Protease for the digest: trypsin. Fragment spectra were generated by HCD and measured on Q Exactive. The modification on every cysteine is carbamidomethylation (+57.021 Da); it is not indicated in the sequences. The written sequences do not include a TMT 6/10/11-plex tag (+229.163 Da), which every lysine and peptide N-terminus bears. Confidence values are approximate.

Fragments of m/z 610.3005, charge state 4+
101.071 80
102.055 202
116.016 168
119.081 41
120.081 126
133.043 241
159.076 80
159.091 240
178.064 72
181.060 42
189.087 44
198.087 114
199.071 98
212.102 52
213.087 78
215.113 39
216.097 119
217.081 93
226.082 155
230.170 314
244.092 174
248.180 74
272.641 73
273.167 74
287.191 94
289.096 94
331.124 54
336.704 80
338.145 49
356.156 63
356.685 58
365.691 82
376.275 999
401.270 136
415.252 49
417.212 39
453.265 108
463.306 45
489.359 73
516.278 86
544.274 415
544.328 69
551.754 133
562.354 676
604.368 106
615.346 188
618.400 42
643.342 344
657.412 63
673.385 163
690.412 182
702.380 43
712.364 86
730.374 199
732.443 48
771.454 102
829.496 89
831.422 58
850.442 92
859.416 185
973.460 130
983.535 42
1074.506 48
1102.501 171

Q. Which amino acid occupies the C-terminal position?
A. K, lysine.

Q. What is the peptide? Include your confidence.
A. GPCVSENEIGTGGTCQWK (almost certain, 99%)

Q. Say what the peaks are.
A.
mz,ion
101.071,imm(Q)
102.055,imm(E)
133.043,imm(C(cam))
159.076,internal-GT
159.091,imm(W)
189.087,internal-SE-CO
198.087,internal-GTG-H2O
199.071,internal-SE-H2O
216.097,internal-GTG
217.081,internal-SE
226.082,internal-EN-H2O
230.170,intact tag
244.092,internal-EN
273.167,y2-NH3++
287.191,b1+
289.096,internal-CQ
331.124,internal-SEN
376.275,y1+
417.212,y4-NH3++
516.278,a3+
544.274,b3+
562.354,y2+
615.346,a4+
643.342,b4+
673.385,y3-NH3+
690.412,y3+
702.380,a5+
712.364,b5-H2O+
730.374,b5+
831.422,a6+
850.442,y4+
859.416,b6+
973.460,b7+
1074.506,a8+
1102.501,b8+

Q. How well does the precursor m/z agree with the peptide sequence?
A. Error in ppm: -1.8 (calculated m/z 610.3016).

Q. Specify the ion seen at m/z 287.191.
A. The peak at m/z 287.191 is the ion b1+, which here means the first residue (G), charge 1+.

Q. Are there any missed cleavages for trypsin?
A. The peptide contains none.